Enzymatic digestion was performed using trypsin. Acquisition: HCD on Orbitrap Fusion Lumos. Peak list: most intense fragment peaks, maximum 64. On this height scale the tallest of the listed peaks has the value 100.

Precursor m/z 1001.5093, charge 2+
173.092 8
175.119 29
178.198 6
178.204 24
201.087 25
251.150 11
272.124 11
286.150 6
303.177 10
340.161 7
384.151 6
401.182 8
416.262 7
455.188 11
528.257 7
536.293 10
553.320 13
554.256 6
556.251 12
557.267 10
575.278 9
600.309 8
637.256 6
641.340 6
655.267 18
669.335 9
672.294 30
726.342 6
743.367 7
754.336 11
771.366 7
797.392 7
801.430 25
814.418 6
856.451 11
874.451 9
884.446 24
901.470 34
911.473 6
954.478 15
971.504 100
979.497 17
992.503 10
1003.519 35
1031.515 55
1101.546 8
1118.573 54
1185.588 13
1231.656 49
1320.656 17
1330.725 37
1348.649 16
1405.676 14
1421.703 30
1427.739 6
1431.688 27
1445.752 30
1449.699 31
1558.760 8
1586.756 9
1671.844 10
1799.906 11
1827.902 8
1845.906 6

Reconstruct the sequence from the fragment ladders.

A neutral mass of 2001.004 Da follows from the precursor at m/z 1001.5093 with charge 2+.

y ions in order from the C-terminus, measured from water plus a proton (19.018):
y1 175.119: +156.101 = R
y2 303.177: +128.058 = Q
y3 416.262: +113.085 = L/I
y4 553.320: +137.058 = H
y(n) 874.451: +321.131 = an open gap
y(n) 971.504: +97.053 = P
y(n) 1118.573: +147.069 = F
y(n) 1231.656: +113.083 = L/I
y(n) 1330.725: +99.069 = V
y(n) 1445.752: +115.027 = D
What is left from the last y ion to MH+: 556.26 = an open gap

With a proton (1.007) as the starting point, the b ladder from the N-terminus reads:
b2 201.087: +200.080 = a gap (could be A + E, in either order)
b3 272.124: +71.037 = A
b5 557.267: +285.143 = a gap (could be E + R, or V + W, in either order)
b6 672.294: +115.027 = D
b7 771.366: +99.072 = V
b8 884.446: +113.080 = L/I
b9 1031.515: +147.069 = F
b11 1185.588: +154.073 = a gap (could be G + P, in either order)
b12 1348.649: +163.061 = Y
b13 1449.699: +101.050 = T
b14 1586.756: +137.057 = H
b16 1827.902: +241.146 = a gap (could be L/I + Q, in either order)
Gap between the last b ion and the whole peptide (MH+, less water): 156.10 = R

Across the two ladders, b 1185.588 to the complement of y 874.451: 57.02 = G

These steps get as far as (200.080 Da)A(285.143 Da)DVLFPGYTHLQR, leaving the gaps open. L is written for L/I.

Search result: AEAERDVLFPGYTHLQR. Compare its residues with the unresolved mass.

200.080 = AE (calculated 200.080)
285.143 = ER (calculated 285.144)
The peptide's calculated mass is 2001.007 Da.

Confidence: 0.99
Interpreted peaks:
173.092	a2
175.119	y1
201.087	b2
251.150	HL internal
272.124	b3
286.150	y2-NH3
303.177	y2
416.262	y3
536.293	y4-NH3
553.320	y4
556.251	PGYTH internal
557.267	b5
655.267	b6-NH3
669.335	PGYTHL internal
672.294	b6
743.367	a7
754.336	b7-NH3
771.366	b7
801.430	y13^2
856.451	a8
874.451	y7
884.446	b8
901.470	y15^2
954.478	y8-NH3
971.504	y8
992.503	prec-H2O^2
1003.519	a9
1031.515	b9
1101.546	y9-NH3
1118.573	y9
1185.588	b11
1231.656	y10
1320.656	a12
1330.725	y11
1348.649	b12
1421.703	a13
1427.739	y12-H2O
1431.688	b13-H2O
1445.752	y12
1449.699	b13
1558.760	a14
1586.756	b14
1799.906	a16
1827.902	b16